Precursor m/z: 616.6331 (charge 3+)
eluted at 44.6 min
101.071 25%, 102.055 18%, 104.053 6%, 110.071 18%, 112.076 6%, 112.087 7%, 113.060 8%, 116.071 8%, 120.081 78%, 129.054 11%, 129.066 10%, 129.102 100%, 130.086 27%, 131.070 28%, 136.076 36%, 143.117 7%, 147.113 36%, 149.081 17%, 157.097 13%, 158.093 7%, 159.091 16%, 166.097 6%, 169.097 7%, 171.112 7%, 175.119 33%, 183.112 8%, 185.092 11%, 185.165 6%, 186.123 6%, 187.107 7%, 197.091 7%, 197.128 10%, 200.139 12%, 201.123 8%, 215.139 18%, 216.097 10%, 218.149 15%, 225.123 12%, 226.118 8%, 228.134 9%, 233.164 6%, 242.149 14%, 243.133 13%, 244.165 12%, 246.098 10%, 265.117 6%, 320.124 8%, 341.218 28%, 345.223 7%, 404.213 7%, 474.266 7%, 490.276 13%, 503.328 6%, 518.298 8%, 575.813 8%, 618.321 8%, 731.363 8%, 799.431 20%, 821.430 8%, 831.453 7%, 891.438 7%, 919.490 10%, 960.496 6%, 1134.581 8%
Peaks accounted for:
y1 147.113
y2 244.165
y3 341.218
y3^2+ 171.112
b4 490.276
y1-18 129.102
y1-17 130.086
imm. Q 101.071
imm. E 102.055
imm. R-17 112.087
imm. F 120.081
imm. W 159.091
Putative IDs:
#1 RFSVQEQDWETTPPK	0.90
Modified residues: none; Molecular formula: C82H122N22O27; Calculated monoisotopic mass: 1846.8850 Da; Precursor mass error: -4.1 ppm; Cleavages seen: 4 of 14; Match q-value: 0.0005; Protein: Ribosomal RNA small subunit methyltransferase NEP1 (Emg1, O35130); Position in protein: 14-28; Species: Mus musculus; Stretches of unproven order: R1-V4, Q5-T12

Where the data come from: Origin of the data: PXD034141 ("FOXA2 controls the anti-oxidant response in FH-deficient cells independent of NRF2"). Species of origin: Mus musculus. Sample details: strain: Fh1fl/fl cell line; material: cells; genotype: wild type (Fh1 floxed); time: 48 hours culture; extract: RIME immunoprecipitation, on-bead tryptic digest. Digestion: trypsin. Recorded with HCD fragmentation (instrument: Q Exactive HF).